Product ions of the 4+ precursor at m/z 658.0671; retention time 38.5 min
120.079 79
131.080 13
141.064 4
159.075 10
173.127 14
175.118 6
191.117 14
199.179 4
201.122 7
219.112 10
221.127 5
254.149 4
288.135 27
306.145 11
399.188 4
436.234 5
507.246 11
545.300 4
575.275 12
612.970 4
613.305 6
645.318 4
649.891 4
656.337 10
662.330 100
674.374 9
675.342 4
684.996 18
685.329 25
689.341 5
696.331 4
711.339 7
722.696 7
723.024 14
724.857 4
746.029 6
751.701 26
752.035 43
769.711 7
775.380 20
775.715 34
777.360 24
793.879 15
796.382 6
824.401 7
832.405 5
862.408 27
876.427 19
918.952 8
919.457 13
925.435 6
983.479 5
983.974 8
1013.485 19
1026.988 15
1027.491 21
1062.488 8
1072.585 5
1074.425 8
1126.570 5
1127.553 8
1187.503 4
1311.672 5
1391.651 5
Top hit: GTFASLSELHC[+57.0215]DK[+57.0215]LHVDPENFR [strong]
Mods: carbamidomethylation on C11 and carbamidomethylation on K13
Elemental formula: C114H173N33O37S
Mass error: +0.1 ppm
Intensity explained: 78%
Bond coverage: 17 of 21
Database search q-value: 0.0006
Observed mass: 2628.239 Da
Order taken from the database: G1-T2, C11-D12, P18-E19, N20-F21
Peak labels: y1 175.118, y3 436.234, y5 662.330, y6 777.360, y7 876.427, y8 1013.485, y8 2+ 507.246, y9 1126.570, y10 1311.672, y12 2+ 793.879, y13 2+ 862.408, y13 3+ 575.275, y14 2+ 918.952, y14 3+ 612.970, y15 2+ 983.479, y16 2+ 1026.988, y16 3+ 684.996, y17 3+ 722.696, y18 3+ 751.701, y19 3+ 775.380, y20 3+ 824.401, b2 159.075, b3 306.145, b2-H2O 141.064, b3-H2O 288.135, a2 131.080, F immonium 120.079, y14 3+ iso1 613.305, y16 3+ iso1 685.329, y17 3+ iso1 723.024, y18 3+ iso1 752.035, y19 3+ iso1 775.715, y14 2+ iso1 919.457, y15 2+ iso1 983.974, y16 2+ iso1 1027.491

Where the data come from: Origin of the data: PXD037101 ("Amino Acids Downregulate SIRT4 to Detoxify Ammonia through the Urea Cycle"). The sample comes from Mus musculus. Conditions of this sample: material: liver; extract: carbamyl-lysine peptide immunoenrichment. Digestion: trypsin. The fragmentation method was HCD, and the measurements were made on Orbitrap Fusion Lumos.